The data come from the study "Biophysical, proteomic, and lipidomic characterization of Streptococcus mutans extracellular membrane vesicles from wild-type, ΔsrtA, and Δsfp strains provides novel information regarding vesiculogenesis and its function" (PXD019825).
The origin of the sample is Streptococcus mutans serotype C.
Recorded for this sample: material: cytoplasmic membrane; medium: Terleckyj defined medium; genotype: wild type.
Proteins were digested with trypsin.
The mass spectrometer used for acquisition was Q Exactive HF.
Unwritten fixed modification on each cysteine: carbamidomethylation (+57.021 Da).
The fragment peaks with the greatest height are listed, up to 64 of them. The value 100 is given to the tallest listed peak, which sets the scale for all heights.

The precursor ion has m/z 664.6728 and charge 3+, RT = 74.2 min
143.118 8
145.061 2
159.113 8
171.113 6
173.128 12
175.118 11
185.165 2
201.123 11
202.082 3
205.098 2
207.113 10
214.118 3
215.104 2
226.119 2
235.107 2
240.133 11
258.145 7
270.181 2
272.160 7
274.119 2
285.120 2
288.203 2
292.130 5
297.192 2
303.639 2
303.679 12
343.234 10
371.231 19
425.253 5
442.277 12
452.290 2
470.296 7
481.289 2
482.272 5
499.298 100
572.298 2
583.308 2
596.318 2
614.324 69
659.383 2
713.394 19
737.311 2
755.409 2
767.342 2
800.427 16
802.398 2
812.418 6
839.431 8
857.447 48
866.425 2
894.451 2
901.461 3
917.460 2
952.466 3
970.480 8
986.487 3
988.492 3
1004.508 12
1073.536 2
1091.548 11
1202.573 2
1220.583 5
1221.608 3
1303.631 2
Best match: VTGLVNSTESFGSVDGPGIR (confidence 0.99)
Formula: C85H138N24O31; Intensity explained: 88%; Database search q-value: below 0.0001; Residues the ladder does not order: V1-T2, N6-T8, P17-G18
Fragment matches:
143.118 8 internal-GL-CO
145.061 2 internal-GS
159.113 8 ?
171.113 6 internal-GL
173.128 12 a2
175.118 11 y1
185.165 2 ?
201.123 11 b2
202.082 3 internal-NS
205.098 2 internal-FG
207.113 10 internal-SF-CO
214.118 3 internal-VN
215.104 2 internal-VD
226.119 2 ?
235.107 2 internal-SF
240.133 11 b3-H2O
258.145 7 b3
270.181 2 internal-GLV
272.160 7 internal-TGL
274.119 2 internal-SFG-H2O
285.120 2 ?
288.203 2 y2
292.130 5 internal-SFG
297.192 2 ?
303.639 2 ?
303.679 12 ?
343.234 10 a4
371.231 19 b4
425.253 5 y4-NH3
442.277 12 y4
452.290 2 b5-H2O
470.296 7 b5
481.289 2 ?
482.272 5 y5-NH3
499.298 100 y5
572.298 2 ?
583.308 2 ?
596.318 2 y6-H2O
614.324 69 y6
659.383 2 ?
713.394 19 y7
737.311 2 ?
755.409 2 ?
767.342 2 ?
800.427 16 y8
802.398 2 ?
812.418 6 ?
839.431 8 y9-H2O
857.447 48 y9
866.425 2 ?
894.451 2 ?
901.461 3 b9
917.460 2 ?
952.466 3 ?
970.480 8 b10-H2O
986.487 3 ?
988.492 3 b10
1004.508 12 y10
1073.536 2 y11-H2O
1091.548 11 y11
1202.573 2 y12-H2O
1220.583 5 y12
1221.608 3 ?
1303.631 2 y13-H2O